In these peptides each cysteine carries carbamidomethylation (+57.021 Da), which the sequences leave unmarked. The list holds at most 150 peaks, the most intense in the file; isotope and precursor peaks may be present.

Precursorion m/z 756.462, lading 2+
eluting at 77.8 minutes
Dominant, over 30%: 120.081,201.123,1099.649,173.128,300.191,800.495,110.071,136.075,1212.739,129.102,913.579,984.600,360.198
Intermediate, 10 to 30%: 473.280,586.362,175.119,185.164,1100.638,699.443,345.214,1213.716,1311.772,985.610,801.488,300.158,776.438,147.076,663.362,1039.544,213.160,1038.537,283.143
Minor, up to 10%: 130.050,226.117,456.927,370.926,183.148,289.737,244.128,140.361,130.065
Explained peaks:
- a2, 173.128
- y1, 175.119
- IV-CO internal, 185.164
- b2, 201.123
- IV internal, 213.160
- b3, 300.191
- y3, 360.198
- y4, 473.280
- y5, 586.362
- y6, 699.443
- y7, 800.495
- y8, 913.579
- y9, 984.600
- y9 M+1, 985.610
- y10, 1099.649
- y11, 1212.739
- y12, 1311.772
Shortlist:
- SIVIDALTLILGQR 99%
PTMs: none | Calculated mass: 1510.9083 Da | Intensity explained: 57% | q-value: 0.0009 | From protein: DNA repair protein RecN (recN, E6MGG5) | Position in protein: 36-49 | Residues whose order the peaks leave open: S1-I2, G12-Q13

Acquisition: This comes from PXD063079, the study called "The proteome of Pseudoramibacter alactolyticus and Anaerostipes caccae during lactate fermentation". Species in the dataset: Anaerostipes caccae and Pseudoramibacter alactolyticus. The sample: material: cells; time: mid-exponential phase. The proteins underwent trypsin digestion. Acquired on Q Exactive with HCD.